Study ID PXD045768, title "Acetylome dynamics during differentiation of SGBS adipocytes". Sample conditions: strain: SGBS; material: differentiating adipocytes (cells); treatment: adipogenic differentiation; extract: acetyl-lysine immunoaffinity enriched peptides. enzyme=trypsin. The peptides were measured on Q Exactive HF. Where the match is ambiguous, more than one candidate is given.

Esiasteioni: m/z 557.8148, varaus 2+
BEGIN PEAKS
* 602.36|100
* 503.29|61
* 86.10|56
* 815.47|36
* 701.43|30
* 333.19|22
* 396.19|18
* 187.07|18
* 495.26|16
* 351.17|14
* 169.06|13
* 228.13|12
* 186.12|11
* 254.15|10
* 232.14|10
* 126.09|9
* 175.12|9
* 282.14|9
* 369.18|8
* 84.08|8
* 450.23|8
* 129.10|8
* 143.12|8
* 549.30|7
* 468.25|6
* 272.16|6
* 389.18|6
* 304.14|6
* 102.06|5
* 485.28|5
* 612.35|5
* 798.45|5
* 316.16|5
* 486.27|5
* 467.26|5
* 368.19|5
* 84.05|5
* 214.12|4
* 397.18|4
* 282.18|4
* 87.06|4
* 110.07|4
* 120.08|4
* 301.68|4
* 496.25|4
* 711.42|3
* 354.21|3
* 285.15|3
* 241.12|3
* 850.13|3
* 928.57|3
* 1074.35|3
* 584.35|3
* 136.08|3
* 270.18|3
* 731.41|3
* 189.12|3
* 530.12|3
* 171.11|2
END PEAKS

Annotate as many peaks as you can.
y5 (602.36) | y4 (503.29) | immonium L/I (86.10) | y7 (815.47) | y6 (701.43) | y3 (333.19) | b4-H2O (396.19) | b2 (187.07) | b5-H2O (495.26) | b2-H2O (169.06) | int LN (228.13) | int NV-CO (186.12) | y2 (232.14) | immonium K(ac)-NH3 (126.09) | y1 (175.12) | b3-H2O (282.14) | immonium K(ac) (143.12) | precursor-NH3++ (549.30) | a3 (272.16) | a1 (102.06) | y7-NH3 (798.45) | y3-NH3 (316.16) | y4-NH3 (486.27) | immonium E-H2O (84.05) | int NV (214.12) | b4-NH3 (397.18) | immonium N (87.06) | y5++ (301.68) | int GLN (285.15) | y8 (928.57) | y5-H2O (584.35) | int VK[Acetyl] (270.18) | int GL (171.11)

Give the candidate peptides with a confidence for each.
* EGLNVVK[Acetyl]TGR (confidence 99%)

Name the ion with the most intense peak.
Assignment for m/z 602.36: y5, i.e. the last 5 residues (VKTGR), charge 1+.

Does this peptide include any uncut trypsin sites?
There are none.

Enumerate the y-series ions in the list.
y1, y2, y3, y4, y5, y6, y7 and y8.

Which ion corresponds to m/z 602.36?
That peak, m/z 602.36, is y5: the last 5 residues (VKTGR), charge 1+.